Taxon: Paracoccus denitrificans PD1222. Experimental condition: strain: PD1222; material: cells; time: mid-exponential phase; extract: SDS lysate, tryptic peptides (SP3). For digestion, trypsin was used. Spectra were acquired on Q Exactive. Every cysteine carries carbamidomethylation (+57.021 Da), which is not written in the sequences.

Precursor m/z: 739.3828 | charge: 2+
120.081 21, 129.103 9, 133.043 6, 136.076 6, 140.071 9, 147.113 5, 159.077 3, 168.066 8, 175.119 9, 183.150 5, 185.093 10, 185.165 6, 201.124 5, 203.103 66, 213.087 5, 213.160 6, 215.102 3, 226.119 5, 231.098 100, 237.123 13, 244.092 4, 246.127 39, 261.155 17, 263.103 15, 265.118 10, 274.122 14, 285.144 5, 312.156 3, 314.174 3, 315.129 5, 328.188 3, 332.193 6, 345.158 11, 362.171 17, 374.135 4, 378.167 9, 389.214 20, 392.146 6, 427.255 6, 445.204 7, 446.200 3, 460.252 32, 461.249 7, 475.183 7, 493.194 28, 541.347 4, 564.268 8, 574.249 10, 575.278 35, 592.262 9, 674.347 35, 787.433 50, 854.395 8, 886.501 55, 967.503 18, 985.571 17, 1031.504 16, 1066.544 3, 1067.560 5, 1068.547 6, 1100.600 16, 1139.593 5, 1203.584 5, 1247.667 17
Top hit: TEFDVVLVDAGANK
Estimated confidence: confident
Modified residues: none | Protein match: Large ribosomal subunit protein bL12 (rplL, A1B014) | Location: 57-70 | Organism: Paracoccus denitrificans | Residues whose order the peaks leave open: T1-E2
Fragment assignments:
231.098,b2
203.103,a2
886.501,y9
787.433,y8
674.347,y7
575.278,y6
460.252,y5
493.194,b4
120.081,immonium F
389.214,y4
1247.667,y12
362.171,FDV internal
985.571,y10
261.155,y2
1100.600,y11
263.103,FD internal
574.249,b5-H2O
592.262,b5
129.103,y1-H2O
378.167,b3
564.268,a5
475.183,b4-H2O
427.255,DVVL internal
392.146,EFD internal
185.165,VL-CO internal
332.193,y3
213.160,VL internal
213.087,b2-H2O
147.113,y1
315.129,DAGA internal
374.135,EFD-H2O internal
244.092,DAG internal
215.102,DV internal
328.188,LVD internal
314.174,DVV internal
Likely co-fragmented peptide: CIATPDM[+15.9949]MPLVGR, charge 2, m/z 738.85; its peaks: y1 175.119, b2 274.122, b3 345.158, y5 541.347, y9 1031.504, y11 1203.584